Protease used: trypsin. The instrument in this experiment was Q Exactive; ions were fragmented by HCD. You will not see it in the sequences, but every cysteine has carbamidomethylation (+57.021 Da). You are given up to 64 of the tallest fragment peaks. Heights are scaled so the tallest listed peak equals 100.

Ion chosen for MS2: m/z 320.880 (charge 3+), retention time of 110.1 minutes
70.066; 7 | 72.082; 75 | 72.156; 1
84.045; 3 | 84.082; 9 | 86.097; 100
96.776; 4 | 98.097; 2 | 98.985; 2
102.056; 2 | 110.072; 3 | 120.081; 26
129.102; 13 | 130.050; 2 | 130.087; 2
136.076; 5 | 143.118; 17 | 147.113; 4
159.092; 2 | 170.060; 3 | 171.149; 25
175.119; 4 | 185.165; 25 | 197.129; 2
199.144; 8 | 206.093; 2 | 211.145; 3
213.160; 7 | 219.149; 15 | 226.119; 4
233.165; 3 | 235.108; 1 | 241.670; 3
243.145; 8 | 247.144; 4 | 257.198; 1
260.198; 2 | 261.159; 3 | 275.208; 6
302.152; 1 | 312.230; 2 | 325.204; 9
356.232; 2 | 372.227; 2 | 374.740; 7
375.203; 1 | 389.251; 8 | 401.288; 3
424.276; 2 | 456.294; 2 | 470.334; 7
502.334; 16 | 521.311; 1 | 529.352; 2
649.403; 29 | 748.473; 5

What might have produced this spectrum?
VVLLFKNK
Reliability: 0.95

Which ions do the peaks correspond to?
Imm-V = 72.082, Imm-K-NH3 = 84.082, Imm-L/I = 86.097, Imm-F = 120.081, y_1-H2O+ = 129.102, y_1-NH3+ = 130.087, y_1+ = 147.113, a_2+ = 171.149, int. VL-CO = 185.165, b_2+ = 199.144, int. VL = 213.160, y_2-H2O+ = 243.145, y_2+ = 261.159, b_3+ = 312.230, y_5++ = 325.204, y_3-NH3+ = 372.227, y_3+ = 389.251, y_5+ = 649.403

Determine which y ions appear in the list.
y1, y2, y3 and y5.

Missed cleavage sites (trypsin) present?
It contains 1, located after K6.

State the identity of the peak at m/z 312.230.
The ion at m/z 312.230 is b_3+, corresponding to the first 3 residues (VVL), charge 1+.

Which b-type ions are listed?
b2 and b3.